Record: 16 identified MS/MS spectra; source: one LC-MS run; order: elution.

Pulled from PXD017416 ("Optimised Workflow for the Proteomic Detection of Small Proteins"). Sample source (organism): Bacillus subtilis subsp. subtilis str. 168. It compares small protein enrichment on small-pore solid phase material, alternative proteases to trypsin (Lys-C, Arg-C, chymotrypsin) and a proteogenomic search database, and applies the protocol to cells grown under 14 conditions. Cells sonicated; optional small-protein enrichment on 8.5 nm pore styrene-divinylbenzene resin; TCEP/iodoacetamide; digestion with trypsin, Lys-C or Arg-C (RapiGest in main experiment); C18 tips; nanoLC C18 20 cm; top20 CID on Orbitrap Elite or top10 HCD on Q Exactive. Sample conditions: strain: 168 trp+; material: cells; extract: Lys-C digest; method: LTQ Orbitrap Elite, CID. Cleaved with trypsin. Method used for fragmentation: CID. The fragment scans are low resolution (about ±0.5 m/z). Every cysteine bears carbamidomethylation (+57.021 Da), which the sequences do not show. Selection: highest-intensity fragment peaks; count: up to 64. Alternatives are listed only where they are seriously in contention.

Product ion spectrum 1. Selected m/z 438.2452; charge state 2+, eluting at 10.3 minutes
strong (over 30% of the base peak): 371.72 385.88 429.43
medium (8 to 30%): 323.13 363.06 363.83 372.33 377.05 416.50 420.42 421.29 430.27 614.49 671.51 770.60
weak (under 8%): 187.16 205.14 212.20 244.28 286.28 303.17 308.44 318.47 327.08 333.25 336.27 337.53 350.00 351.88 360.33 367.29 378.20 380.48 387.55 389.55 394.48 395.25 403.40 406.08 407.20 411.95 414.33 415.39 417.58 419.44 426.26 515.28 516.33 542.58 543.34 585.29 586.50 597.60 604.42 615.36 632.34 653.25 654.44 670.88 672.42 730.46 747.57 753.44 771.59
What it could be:
1. KKEEVGVS (prob. 0.98)
Precursor mass error: -0.2 ppm
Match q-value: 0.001
What each peak is:
205.14 → y2
244.28 → y3-H2O
385.88 → b7^2
429.43 → p-H2O^2
515.28 → b4
614.49 → b5
615.36 → b5 13C
654.44 → b6-NH3
671.51 → b6
672.42 → b6 13C
747.57 → y7
770.60 → b7
771.59 → b7 13C

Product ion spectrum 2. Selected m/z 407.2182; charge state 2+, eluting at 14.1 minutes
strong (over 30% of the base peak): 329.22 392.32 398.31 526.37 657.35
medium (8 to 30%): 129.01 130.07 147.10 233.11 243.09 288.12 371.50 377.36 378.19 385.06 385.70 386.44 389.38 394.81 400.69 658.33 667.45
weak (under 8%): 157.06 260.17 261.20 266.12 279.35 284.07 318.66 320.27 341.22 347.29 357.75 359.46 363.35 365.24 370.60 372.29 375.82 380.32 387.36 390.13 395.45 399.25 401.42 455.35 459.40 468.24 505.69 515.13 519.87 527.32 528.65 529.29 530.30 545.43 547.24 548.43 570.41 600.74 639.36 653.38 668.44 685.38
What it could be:
1. GVMIEHK (prob. 0.95)
Precursor mass error: +0.5 ppm
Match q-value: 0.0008
What each peak is:
129.01 → a2 or y1-H2O
147.10 → y1
157.06 → b2
260.17 → a3
288.12 → b3
329.22 → y5^2
398.31 → p-H2O^2
526.37 → y4
527.32 → y4 13C
530.30 → b5
657.35 → y5
658.33 → y5 13C
667.45 → b6
668.44 → b6 13C

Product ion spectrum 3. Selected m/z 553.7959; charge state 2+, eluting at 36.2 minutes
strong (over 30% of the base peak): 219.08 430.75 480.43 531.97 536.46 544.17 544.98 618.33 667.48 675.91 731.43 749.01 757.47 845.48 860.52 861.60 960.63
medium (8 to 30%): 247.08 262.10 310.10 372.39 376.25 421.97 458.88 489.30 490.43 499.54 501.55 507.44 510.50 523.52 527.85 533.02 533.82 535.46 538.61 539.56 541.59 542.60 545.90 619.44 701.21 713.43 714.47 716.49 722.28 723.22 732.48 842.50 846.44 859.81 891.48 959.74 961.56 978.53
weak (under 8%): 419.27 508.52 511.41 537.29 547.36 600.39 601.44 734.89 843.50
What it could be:
1. FVELAREDK (prob. 0.99)
Precursor mass error: +0.4 ppm
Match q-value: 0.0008
What each peak is:
219.08 → a2
247.08 → b2
262.10 → y2
376.25 → b3
430.75 → y7^2
480.43 → y8^2
489.30 → b4
544.98 → p-H2O^2
547.36 → y4
600.39 → y5-H2O
601.44 → y5-NH3
618.33 → y5
619.44 → y5 13C
713.43 → y6-H2O
716.49 → b6
731.43 → y6
732.48 → y6 13C
842.50 → y7-H2O
845.48 → b7
846.44 → b7 13C
860.52 → y7
861.60 → y7 13C
960.63 → b8
961.56 → b8 13C

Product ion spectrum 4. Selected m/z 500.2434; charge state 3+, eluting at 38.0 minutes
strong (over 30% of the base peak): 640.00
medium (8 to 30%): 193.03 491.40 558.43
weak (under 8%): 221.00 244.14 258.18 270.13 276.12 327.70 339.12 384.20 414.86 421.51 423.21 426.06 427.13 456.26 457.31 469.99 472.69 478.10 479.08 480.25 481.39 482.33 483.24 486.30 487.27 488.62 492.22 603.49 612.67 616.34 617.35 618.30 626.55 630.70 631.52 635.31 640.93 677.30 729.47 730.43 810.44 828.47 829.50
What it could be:
1. GYYNRPELTEEK (prob. 0.90)
Precursor mass error: -1.1 ppm
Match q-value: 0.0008
What each peak is:
193.03 → a2
221.00 → b2
427.13 → y10^3
558.43 → y9^2
640.00 → y10^2

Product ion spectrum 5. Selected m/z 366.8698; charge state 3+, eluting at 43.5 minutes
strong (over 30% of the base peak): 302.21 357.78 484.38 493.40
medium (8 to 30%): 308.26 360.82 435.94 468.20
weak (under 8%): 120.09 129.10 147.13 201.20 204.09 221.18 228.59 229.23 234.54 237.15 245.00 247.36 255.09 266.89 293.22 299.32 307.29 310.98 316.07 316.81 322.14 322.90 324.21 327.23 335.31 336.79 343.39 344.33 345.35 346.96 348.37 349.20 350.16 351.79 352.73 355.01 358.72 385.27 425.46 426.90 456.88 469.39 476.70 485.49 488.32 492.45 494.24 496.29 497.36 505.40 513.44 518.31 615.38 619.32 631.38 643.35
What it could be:
1. IDRVFTYGK (prob. 0.99)
Precursor mass error: +0.6 ppm
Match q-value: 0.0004
What each peak is:
129.10 → y1-H2O
204.09 → y2
308.26 → y5^2
357.78 → y6^2
360.82 → p-H2O^3
435.94 → y7^2
468.20 → y4
469.39 → y4 13C
476.70 → b8^2
484.38 → b4
485.49 → b4 13C
493.40 → y8^2
615.38 → y5

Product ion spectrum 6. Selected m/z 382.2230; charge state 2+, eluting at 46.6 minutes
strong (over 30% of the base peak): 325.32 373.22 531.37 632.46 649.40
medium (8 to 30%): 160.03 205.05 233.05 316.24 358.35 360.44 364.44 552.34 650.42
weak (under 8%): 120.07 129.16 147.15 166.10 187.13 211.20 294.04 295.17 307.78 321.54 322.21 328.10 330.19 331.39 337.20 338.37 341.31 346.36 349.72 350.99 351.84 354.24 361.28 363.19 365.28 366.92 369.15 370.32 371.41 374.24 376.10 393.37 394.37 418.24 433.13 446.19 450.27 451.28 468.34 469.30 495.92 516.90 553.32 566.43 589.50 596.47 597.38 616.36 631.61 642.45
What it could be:
1. MTISLAK (prob. 0.90)
Precursor mass error: +0.6 ppm
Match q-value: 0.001
What each peak is:
147.15 → y1
205.05 → a2
233.05 → b2
328.10 → b3-H2O
373.22 → p-H2O^2
418.24 → y4
433.13 → b4
531.37 → y5
632.46 → y6

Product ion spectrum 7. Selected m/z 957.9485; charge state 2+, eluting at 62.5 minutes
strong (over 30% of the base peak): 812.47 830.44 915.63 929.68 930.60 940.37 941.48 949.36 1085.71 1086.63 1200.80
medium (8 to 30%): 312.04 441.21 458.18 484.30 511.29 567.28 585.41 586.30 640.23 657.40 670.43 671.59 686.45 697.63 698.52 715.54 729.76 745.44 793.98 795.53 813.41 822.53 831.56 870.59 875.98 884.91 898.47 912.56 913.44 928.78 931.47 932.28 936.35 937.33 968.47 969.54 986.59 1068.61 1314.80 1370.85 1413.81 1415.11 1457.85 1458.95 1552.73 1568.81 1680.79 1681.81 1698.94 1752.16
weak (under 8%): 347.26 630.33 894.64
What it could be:
1. QAEESGLDGVVCSVHEAK (prob. 0.99)
Precursor mass error: +1.8 ppm
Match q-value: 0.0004
What each peak is:
347.26 → y3
441.21 → b4-NH3
458.18 → b4
484.30 → y4
585.41 → b6-NH3
657.40 → y12^2
670.43 → y6
697.63 → b7-H2O
715.54 → b7
729.76 → y14^2
793.98 → y15^2
812.47 → b8-H2O
830.44 → y7 or b8
870.59 → b9-NH3
912.56 → y8-NH3
929.68 → y8
930.60 → y8 13C
949.36 → p-H2O^2
968.47 → b10-H2O
969.54 → b10-NH3
986.59 → b10
1068.61 → b11-NH3 or y10-NH3
1085.71 → y10
1086.63 → y10 13C
1200.80 → y11
1314.80 → b13-H2O
1370.85 → y13
1413.81 → b14-H2O
1457.85 → y14
1568.81 → b15
1680.79 → b16-NH3
1698.94 → y16-NH3

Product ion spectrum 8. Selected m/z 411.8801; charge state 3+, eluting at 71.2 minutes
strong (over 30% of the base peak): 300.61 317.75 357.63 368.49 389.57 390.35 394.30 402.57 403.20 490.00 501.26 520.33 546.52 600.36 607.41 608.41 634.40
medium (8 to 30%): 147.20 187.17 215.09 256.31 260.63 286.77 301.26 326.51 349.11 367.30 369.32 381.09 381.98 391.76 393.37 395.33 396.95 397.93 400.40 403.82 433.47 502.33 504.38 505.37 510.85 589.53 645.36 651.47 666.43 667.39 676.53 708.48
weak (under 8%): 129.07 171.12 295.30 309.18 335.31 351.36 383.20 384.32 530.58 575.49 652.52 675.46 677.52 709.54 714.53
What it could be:
1. KWDAVNPFEK (prob. 0.98)
Precursor mass error: -0.4 ppm
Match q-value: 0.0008
What each peak is:
129.07 → y1-H2O
147.20 → y1
300.61 → b5^2
317.75 → y5^2
357.63 → b6^2
367.30 → y6^2
403.20 → y7^2
501.26 → b4
502.33 → b4 13C
520.33 → y4
600.36 → b5
634.40 → y5
714.53 → b6

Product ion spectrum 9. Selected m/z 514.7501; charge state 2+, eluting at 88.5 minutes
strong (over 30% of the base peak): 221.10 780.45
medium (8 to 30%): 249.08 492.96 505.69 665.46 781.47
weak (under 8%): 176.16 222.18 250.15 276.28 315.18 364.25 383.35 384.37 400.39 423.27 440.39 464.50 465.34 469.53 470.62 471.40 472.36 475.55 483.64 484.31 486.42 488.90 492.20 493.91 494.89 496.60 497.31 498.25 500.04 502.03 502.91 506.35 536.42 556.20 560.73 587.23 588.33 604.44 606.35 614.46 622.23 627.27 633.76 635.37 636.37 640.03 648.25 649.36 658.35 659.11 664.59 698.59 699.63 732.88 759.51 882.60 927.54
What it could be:
1. TFDELFEK (prob. 0.99)
Precursor mass error: -0.6 ppm
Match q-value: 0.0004
What each peak is:
221.10 → a2
249.08 → b2
364.25 → b3
423.27 → y3
464.50 → y7^2
505.69 → p-H2O^2
536.42 → y4
606.35 → b5
665.46 → y5
780.45 → y6
781.47 → y6 13C
927.54 → y7

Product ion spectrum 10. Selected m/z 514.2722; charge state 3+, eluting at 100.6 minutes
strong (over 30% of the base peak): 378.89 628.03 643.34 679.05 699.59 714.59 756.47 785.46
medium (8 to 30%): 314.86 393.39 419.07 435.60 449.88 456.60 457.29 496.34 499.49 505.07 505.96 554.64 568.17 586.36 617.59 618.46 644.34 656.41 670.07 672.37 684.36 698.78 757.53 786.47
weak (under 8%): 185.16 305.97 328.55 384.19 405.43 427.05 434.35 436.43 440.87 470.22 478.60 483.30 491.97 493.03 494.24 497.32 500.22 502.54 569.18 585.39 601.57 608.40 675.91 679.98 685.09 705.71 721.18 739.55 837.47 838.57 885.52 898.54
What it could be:
1. LADRSLELGEYFK (prob. 0.99)
Precursor mass error: +0.9 ppm
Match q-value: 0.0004
What each peak is:
185.16 → b2
378.89 → y6^2
393.39 → b7^2
449.88 → b8^2
457.29 → y3
586.36 → y4
643.34 → y5
644.34 → y5 13C
656.41 → b6
670.07 → y11-H2O^2
679.05 → y11^2
714.59 → y12^2
756.47 → y6
757.53 → y6 13C
785.46 → b7
786.47 → b7 13C
885.52 → y7
898.54 → b8

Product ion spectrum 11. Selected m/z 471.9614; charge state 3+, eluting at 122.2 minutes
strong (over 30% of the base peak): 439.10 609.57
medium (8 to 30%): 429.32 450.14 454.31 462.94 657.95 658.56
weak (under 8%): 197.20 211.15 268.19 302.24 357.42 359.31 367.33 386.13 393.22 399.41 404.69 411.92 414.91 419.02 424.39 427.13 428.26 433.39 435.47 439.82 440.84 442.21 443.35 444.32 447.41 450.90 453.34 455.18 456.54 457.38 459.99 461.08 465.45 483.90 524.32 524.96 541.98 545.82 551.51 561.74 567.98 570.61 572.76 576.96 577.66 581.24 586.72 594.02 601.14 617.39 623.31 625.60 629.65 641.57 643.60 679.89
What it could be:
1. VPGLVAAFSRIRK (prob. 0.95)
Precursor mass error: +0.5 ppm
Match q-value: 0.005
What each peak is:
197.20 → b2
439.10 → y12^3 or y7^2
609.57 → y11^2
657.95 → y12^2

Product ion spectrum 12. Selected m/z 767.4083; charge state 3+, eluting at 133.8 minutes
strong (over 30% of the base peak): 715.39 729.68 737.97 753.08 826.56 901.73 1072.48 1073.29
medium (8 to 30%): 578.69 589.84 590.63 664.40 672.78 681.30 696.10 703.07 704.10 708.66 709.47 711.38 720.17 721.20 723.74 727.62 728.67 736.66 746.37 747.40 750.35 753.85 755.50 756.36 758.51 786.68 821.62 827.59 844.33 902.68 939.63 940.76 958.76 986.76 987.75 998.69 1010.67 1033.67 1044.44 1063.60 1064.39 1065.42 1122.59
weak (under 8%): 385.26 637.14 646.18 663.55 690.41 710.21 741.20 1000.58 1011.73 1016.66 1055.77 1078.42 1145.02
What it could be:
1. MERTTNFNAGPAALPLEVLQK (prob. 0.90)
Precursor mass error: +1.6 ppm
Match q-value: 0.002
What each peak is:
589.84 → y11^2
646.18 → b12^2
711.38 → y14^2 or y6-H2O
715.39 → b6-H2O
729.68 → y6
737.97 → b14^2
786.68 → b15^2
826.56 → y7
827.59 → y7 13C
939.63 → y8
940.76 → y8 13C
1010.67 → y9
1011.73 → y9 13C
1122.59 → b10

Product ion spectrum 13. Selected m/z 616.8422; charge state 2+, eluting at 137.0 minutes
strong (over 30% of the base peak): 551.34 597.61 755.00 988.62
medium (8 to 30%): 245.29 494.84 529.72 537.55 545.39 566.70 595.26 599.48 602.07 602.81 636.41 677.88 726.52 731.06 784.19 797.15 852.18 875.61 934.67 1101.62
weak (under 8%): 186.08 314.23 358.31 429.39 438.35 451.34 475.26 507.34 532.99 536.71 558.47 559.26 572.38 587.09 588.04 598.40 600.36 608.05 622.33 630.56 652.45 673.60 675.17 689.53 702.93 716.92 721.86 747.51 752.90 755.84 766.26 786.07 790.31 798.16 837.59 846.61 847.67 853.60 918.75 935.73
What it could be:
1. TYLEEPAALIL (prob. 0.99)
Precursor mass error: -0.1 ppm
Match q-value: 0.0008
What each peak is:
245.29 → y2
358.31 → y3
429.39 → y4
507.34 → b4
597.61 → y6
608.05 → p-H2O^2
636.41 → b5
726.52 → y7
837.59 → y8-H2O
875.61 → b8
988.62 → b9
1101.62 → b10

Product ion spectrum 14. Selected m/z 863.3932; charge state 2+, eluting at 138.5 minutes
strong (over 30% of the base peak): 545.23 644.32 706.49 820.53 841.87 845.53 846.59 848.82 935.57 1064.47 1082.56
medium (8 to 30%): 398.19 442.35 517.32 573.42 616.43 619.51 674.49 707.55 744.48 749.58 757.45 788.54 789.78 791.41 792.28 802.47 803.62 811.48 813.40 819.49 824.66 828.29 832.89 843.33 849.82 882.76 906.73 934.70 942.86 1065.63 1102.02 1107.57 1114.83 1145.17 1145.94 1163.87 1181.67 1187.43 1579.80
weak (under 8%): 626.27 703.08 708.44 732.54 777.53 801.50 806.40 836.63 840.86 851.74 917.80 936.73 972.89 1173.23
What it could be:
1. [Gln->pyro-Glu]-QGNDFVFDNSPDFLK (prob. 0.99)
Precursor mass error: +2.1 ppm
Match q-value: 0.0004
What each peak is:
398.19 → b4
517.32 → a5
545.23 → b5
616.43 → a6
619.51 → y5
626.27 → b6-H2O
644.32 → b6
706.49 → y6
707.55 → y6 13C
791.41 → b7
792.28 → b7 13C
802.47 → y7-H2O
820.53 → y7
935.57 → y8
936.73 → y8 13C
1082.56 → y9
1107.57 → b10
1181.67 → y10
1579.80 → b14

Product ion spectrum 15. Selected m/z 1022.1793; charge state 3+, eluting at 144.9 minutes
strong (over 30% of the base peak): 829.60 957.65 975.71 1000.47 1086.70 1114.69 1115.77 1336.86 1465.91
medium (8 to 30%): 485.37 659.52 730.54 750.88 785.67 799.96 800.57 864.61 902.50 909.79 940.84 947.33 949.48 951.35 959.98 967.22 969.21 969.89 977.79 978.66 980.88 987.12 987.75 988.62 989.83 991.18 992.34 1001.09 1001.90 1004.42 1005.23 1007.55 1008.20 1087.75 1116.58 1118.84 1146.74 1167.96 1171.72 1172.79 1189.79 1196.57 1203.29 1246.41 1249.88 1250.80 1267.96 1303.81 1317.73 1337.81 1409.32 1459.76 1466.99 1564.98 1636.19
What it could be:
1. IGDGEQRFIVGPCAVESYEQVAEVAAAAK (prob. 0.85)
2. something unlisted (prob. 0.15)
Precursor mass error: +6.2 ppm
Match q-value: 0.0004
What each peak is:
659.52 → y7
730.54 → y8
750.88 → b14^2
800.57 → b15^2
829.60 → y9
947.33 → y18^2
957.65 → y10
975.71 → y19^2
1086.70 → y11
1118.84 → b20^2
1249.88 → y12
1250.80 → y12 13C
1317.73 → b24^2
1336.86 → y13
1337.81 → y13 13C
1459.76 → b28^2
1465.91 → y14
1466.99 → y14 13C
1564.98 → y15

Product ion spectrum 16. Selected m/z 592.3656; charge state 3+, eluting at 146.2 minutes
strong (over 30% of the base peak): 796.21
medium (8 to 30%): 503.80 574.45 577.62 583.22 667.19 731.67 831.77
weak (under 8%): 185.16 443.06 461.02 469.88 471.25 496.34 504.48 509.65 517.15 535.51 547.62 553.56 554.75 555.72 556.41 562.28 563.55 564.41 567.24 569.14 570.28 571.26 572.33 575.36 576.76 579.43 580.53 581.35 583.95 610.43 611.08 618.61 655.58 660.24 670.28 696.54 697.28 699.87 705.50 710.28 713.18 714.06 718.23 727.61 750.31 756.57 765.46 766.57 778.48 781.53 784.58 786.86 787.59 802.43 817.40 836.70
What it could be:
1. LAEELNVPLLGRIPLK (prob. 0.99)
Precursor mass error: +1.9 ppm
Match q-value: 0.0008
What each peak is:
185.16 → b2
443.06 → b4
503.80 → y9^2
667.19 → y12^2
670.28 → b6
731.67 → y13^2
796.21 → y14^2
831.77 → y15^2